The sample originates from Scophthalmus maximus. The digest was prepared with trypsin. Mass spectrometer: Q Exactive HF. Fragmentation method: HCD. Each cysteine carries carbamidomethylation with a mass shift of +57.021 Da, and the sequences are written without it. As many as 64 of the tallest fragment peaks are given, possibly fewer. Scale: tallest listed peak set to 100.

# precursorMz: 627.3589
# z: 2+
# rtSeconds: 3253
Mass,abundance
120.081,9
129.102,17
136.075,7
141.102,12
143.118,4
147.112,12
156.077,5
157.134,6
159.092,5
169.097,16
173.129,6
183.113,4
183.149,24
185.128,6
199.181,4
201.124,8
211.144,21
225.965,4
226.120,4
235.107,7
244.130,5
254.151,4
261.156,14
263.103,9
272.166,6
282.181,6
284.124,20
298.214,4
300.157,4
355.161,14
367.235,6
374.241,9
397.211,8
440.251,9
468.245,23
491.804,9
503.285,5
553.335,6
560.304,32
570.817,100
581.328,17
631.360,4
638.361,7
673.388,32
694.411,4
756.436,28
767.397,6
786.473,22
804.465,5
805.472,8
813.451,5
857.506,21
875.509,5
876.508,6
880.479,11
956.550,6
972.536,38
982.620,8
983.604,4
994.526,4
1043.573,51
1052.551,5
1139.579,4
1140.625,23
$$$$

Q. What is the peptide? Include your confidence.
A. {"LPADALLGELNK": 0.99}

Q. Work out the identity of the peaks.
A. 129.102 (y1-H2O) | 141.102 (int. PA-CO) | 147.112 (y1) | 157.134 (int. AL-CO) | 169.097 (int. PA) | 183.149 (a2) | 185.128 (int. AL) | 211.144 (b2) | 244.130 (y2-NH3) | 261.156 (y2) | 282.181 (b3) | 284.124 (int. PAD) | 298.214 (int. ALL) | 300.157 (int. DAL) | 355.161 (int. PADA) | 374.241 (y3) | 397.211 (b4) | 440.251 (a5) | 468.245 (b5) | 503.285 (y4) | 553.335 (a6) | 560.304 (y5) | 570.817 (y11++) | 581.328 (b6) | 673.388 (y6) | 694.411 (b7) | 786.473 (y7) | 857.506 (y8) | 880.479 (b9) | 972.536 (y9) | 1043.573 (y10) | 1140.625 (y11)